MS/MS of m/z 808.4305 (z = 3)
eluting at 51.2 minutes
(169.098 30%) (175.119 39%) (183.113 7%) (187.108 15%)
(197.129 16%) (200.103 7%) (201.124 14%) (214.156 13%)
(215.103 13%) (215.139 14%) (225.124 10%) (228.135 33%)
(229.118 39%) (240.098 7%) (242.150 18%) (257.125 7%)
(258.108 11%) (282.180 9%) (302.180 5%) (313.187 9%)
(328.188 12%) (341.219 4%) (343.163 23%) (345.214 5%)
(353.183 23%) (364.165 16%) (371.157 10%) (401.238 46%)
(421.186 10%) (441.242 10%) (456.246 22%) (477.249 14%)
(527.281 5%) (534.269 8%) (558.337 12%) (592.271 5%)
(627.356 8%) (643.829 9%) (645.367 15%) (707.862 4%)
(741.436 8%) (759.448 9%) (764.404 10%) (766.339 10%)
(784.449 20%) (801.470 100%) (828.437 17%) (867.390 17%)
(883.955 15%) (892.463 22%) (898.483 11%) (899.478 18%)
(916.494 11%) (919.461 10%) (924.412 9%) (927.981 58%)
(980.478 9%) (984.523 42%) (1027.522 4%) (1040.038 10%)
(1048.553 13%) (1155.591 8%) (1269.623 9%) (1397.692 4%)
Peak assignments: {"y1 +R": 175.12, "y5": 558.34, "y7 +SR": 801.47, "y7++": 401.24, "y8 +D": 916.49, "y11++ +NQQ": 643.83, "y12++ +Q": 707.86, "y13++ +L": 764.40, "y14++ +Q": 828.44, "y15++ +Q": 892.46, "y16++ +A": 927.98, "y17++ +L": 984.52, "y18++ +Q": 1048.55, "y20++ +DV": 1155.59, "b2 +ID": 229.12, "b3 +V": 328.19, "b4 +Q": 456.25, "y7-NH3": 784.45, "y8-H2O": 898.48, "y8-NH3": 899.48, "y9-NH3": 1027.52, "y11-NH3": 1269.62, "y12-NH3": 1397.69, "y15-NH3++": 883.96, "y16-NH3++": 919.46, "y18-NH3++": 1040.04, "a2": 201.12, "int(DV-CO)": 187.11, "int(AQ)": 200.10, "int(QL-CO)": 214.16, "int(DV)": 215.10, "int(VQ)": 228.14, "int(QL)": 242.15, "int(QQ)": 257.13, "int(QLA)": 313.19, "int(VQL)": 341.22, "int(DVQ)": 343.16}
What it could be:
1. IDVQLAQQLQNQQDSRGNIVR (prob. 0.99)
PTMs: none
Elemental formula: C100H171N35O35
Calculated monoisotopic mass: 2422.2677 Da
Share of listed intensity explained: 71%
Cleavages seen: 14 of 20
Residues whose order the peaks leave open: N11-Q13, S15-R16, G17-V20

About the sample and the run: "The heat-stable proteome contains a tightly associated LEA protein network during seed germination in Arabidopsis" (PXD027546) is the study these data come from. Source organism: Arabidopsis thaliana. Sample details: strain: Col-0; genotype: wild type; extract: heat-stable protein fraction. Digest: trypsin. The spectra come from Q Exactive HF, and fragmentation was by HCD.